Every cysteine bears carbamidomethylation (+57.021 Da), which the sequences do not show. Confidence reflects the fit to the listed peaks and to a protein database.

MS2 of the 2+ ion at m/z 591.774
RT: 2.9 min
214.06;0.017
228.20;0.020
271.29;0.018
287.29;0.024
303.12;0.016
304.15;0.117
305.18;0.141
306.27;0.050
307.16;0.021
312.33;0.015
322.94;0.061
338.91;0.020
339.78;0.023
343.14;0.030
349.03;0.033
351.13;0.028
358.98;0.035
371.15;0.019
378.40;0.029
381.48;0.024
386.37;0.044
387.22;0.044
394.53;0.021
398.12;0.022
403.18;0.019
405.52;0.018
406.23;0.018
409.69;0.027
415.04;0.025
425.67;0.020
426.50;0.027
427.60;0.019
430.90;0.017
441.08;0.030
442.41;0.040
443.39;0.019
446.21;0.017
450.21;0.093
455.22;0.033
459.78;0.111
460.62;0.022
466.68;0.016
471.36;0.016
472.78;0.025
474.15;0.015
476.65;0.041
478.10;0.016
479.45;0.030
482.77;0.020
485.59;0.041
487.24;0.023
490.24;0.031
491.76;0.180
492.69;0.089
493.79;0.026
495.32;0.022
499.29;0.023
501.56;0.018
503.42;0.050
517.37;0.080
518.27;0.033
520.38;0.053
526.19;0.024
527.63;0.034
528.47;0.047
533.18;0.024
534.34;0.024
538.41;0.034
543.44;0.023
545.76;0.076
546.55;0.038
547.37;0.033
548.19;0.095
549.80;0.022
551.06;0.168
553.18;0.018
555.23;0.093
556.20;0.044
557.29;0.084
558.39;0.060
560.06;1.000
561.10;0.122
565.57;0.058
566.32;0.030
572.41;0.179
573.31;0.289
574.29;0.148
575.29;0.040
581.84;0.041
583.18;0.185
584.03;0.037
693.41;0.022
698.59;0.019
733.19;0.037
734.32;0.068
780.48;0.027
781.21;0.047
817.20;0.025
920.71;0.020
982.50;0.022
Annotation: {"y2-H2O": 304.15, "y2-NH3": 305.18, "y3": 450.21, "b5": 490.24, "y8 2+": 491.76, "y4-NH3": 548.19, "y5": 693.41, "b7": 733.19, "y6": 780.48, "y8": 982.50}
Candidate: AETTSQDKM[+15.9949]R
ID confidence: fairly confident
Modifications: oxidation on M9; Bonds covered: 4 of 9; Protein: Apoptosis-associated speck-like protein containing a CARD (Pycard, Q9EPB4); Location: 149-158; Species: Mus musculus; Observed mass: 1181.533 Da

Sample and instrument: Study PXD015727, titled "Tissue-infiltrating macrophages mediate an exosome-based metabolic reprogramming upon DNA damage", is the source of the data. Taxon: Mus musculus. Experimental condition: run type: fraction series; material: bone marrow-derived macrophage conditioned medium; medium: serum-free medium; time: 24 hours culture; extract: SDS-PAGE gel slices, in-gel trypsin digest. The peptides result from digestion with trypsin. The instrument used was LTQ Orbitrap. Low-resolution MS/MS; allow 0.5 m/z on fragment masses.